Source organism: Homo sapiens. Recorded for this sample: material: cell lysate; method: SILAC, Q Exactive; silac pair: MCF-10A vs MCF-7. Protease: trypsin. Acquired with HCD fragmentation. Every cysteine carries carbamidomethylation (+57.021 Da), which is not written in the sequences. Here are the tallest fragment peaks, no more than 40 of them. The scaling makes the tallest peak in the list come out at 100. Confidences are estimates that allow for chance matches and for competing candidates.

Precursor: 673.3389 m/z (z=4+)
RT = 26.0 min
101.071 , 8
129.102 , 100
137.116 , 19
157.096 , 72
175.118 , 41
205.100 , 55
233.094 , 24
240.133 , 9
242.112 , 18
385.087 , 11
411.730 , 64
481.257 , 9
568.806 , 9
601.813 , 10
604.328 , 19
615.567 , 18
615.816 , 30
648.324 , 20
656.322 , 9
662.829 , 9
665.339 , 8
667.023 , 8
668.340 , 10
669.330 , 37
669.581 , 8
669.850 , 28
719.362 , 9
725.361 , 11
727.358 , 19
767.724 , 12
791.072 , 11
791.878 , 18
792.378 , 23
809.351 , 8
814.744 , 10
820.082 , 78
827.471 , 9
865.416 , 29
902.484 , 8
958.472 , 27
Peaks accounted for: y1 +R (175.118), y6^2+ (411.730), y9^2+ +KAD (568.806), y10^2+ +A (604.328), y11^2+ +M (669.850), y12^2+ +D (727.358), y13^2+ +E (791.878), y14^2+ +F (865.416), y20^3+ (791.072), y21^3+ +S (820.082), b2 +TM (233.094), b9^2+ (481.257), a2 (205.100), y13^2+ isotope (792.378)
Best candidate: TMSAKEKGKFEDMAKADKARYER (probable, 90%)
Modifications: none; Molecular formula: C114H188N34O37S2; Bonds covered: 10 of 22; Order taken from the database: T1-M2, A4-K9, K15-D17, K18-E22